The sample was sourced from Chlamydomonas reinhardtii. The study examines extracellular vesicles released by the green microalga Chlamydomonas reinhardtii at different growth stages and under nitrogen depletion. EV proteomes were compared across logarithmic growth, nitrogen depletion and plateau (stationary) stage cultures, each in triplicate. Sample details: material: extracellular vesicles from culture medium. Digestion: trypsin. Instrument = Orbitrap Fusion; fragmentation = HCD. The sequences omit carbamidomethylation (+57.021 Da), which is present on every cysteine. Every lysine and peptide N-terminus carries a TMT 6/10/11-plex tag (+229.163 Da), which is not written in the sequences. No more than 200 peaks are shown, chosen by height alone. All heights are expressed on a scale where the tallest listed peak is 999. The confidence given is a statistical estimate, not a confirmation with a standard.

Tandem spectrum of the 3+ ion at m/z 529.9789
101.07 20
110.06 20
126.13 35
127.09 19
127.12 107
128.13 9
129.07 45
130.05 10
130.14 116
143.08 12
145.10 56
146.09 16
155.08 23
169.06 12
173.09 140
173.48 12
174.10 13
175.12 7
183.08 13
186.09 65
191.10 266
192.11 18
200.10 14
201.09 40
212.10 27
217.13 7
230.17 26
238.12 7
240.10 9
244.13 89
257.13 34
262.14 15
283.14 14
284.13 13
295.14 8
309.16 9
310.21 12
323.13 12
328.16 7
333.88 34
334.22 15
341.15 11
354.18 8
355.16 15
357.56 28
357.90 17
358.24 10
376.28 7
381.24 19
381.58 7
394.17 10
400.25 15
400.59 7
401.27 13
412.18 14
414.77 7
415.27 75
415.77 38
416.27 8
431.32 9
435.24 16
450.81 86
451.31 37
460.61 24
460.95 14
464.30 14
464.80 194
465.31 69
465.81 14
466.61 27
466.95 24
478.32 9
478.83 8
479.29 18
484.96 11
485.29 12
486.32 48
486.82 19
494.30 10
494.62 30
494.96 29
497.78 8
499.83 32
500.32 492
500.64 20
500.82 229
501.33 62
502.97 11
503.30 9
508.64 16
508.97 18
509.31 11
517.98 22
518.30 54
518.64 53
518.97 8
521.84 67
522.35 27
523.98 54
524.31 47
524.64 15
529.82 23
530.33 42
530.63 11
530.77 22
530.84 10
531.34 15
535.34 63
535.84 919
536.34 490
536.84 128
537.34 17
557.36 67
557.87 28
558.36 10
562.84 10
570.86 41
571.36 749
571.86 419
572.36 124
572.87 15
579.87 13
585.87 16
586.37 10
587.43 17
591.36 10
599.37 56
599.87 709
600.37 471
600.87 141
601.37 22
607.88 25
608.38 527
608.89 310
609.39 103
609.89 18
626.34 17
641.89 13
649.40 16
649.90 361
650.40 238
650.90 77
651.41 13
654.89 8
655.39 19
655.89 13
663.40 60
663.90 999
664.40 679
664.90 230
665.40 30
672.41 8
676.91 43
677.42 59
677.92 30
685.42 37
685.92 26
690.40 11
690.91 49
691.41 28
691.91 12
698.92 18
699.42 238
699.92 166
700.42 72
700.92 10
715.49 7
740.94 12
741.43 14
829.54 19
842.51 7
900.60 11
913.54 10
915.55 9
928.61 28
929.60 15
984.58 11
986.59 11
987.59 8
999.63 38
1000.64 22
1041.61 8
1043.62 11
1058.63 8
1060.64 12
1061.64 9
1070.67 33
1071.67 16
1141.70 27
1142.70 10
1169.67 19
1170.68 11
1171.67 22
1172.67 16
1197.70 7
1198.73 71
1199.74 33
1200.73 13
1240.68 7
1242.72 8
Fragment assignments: 191.10 = y_2 +TA | 262.14 = y_3 +A | 587.43 = b_1 +K | 715.49 = b_2 +Q | 829.54 = b_3 +N | 415.27 = b_3(2+) | 928.61 = b_4 +V | 464.80 = b_4(2+) | 999.63 = b_5 +A | 500.32 = b_5(2+) | 1070.67 = b_6 +A | 535.84 = b_6(2+) | 1141.70 = b_7 +A | 571.36 = b_7(2+) | 1198.73 = b_8 +G | 599.87 = b_8(2+) | 663.90 = b_9(2+) +Q | 699.42 = b_10(2+) +A | 173.09 = y_2-18 | 244.13 = y_3-18 | 562.84 = b_7-17(2+) | 591.36 = b_8-17(2+) | 654.89 = b_9-18(2+) | 690.91 = b_10-17(2+) | 740.94 = b_11-18(2+) | 741.43 = b_11-17(2+) | 900.60 = a_4 | 523.98 = parent-18(3+) | 129.07 = internal AG | 143.08 = internal AA | 186.09 = internal GQ | 200.10 = internal QA | 257.13 = internal AGQ | 328.16 = internal AAGQ | 101.07 = imm Q | 230.17 = intact tag | 126.13 = reporter | 127.12 = reporter | 128.13 = reporter | 130.14 = reporter | 174.10 = y_2-18 M+1 | 192.11 = y_2 M+1 | 415.77 = b_3(2+) M+1 | 416.27 = b_3(2+) M+2 | 465.31 = b_4(2+) M+1 | 465.81 = b_4(2+) M+2 | 500.82 = b_5(2+) M+1 | 501.33 = b_5(2+) M+2 | 524.31 = parent-18(3+) M+1 | 524.64 = parent-18(3+) M+2 | 536.34 = b_6(2+) M+1 | 536.84 = b_6(2+) M+2 | 537.34 = b_6(2+) M+3 | 571.86 = b_7(2+) M+1 | 572.36 = b_7(2+) M+2 | 572.87 = b_7(2+) M+3 | 600.37 = b_8(2+) M+1 | 600.87 = b_8(2+) M+2 | 601.37 = b_8(2+) M+3 | 664.40 = b_9(2+) M+1 | 664.90 = b_9(2+) M+2 | 665.40 = b_9(2+) M+3 | 691.41 = b_10-17(2+) M+1 | 691.91 = b_10-17(2+) M+2 | 699.92 = b_10(2+) M+1 | 700.42 = b_10(2+) M+2 | 700.92 = b_10(2+) M+3 | 929.60 = b_4 M+1 | 1000.64 = b_5 M+1 | 1071.67 = b_6 M+1 | 1142.70 = b_7 M+1 | 1199.74 = b_8 M+1 | 1200.73 = b_8 M+2
Call: KQNVAAAGQATA, probability 0.99
Chemical formula: C62[13C]8H120N18[15N]2O21 | Calculated mass: 1586.9146 Da | Mass error: +0.2 ppm | Intensity explained: 70% | Cleavages seen: 10 of 11 | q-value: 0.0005 | Residues the ladder does not order: T11-A12